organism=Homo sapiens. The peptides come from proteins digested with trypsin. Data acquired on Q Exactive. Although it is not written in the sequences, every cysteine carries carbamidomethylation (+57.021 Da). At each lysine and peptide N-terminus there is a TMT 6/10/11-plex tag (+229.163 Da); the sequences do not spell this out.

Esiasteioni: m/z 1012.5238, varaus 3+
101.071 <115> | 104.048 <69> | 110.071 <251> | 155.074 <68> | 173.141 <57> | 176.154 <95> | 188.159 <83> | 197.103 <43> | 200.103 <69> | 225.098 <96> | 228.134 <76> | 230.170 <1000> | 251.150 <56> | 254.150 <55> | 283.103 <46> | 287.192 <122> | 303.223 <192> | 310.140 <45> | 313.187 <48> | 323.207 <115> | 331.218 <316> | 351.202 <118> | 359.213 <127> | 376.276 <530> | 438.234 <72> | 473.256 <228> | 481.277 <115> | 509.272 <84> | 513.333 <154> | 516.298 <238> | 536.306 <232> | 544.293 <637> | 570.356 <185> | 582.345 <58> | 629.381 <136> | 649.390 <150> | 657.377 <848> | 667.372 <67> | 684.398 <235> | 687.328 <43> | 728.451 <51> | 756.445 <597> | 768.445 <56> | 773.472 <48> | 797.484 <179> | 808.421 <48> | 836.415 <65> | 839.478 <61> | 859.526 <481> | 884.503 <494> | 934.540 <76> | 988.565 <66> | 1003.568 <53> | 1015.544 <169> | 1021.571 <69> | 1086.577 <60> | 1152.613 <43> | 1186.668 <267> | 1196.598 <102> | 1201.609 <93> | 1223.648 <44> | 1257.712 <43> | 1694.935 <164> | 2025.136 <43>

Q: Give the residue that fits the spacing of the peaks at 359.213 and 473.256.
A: The gap comes to 114.043. The residue that fits is asparagine (N), residue mass 114.043.

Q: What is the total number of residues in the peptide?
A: Residue count: 24.

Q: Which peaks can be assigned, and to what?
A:
376.276 y1
513.333 y2
570.356 y3
684.398 y4
797.484 y5
934.540 y6
1021.571 y7
1152.613 y8
1223.648 y9
359.213 b1
473.256 b2
544.293 b3
657.377 b4
756.445 b5
884.503 b6
1015.544 b7
1086.577 b8
1201.609 b9
667.372 y4-NH3
1003.568 y7-H2O
331.218 a1
516.298 a3
629.381 a4
728.451 a5
197.103 SH-CO internal
200.103 QA internal
225.098 SH internal
228.134 VQ internal
251.150 HL internal
313.187 AQL internal
101.071 imm Q
110.071 imm H
230.170 cleaved tag

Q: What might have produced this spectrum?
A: {"ENALVQMADGNQAQLAMSHLNGHK": 0.99}

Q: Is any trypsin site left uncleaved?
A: No missed cleavages.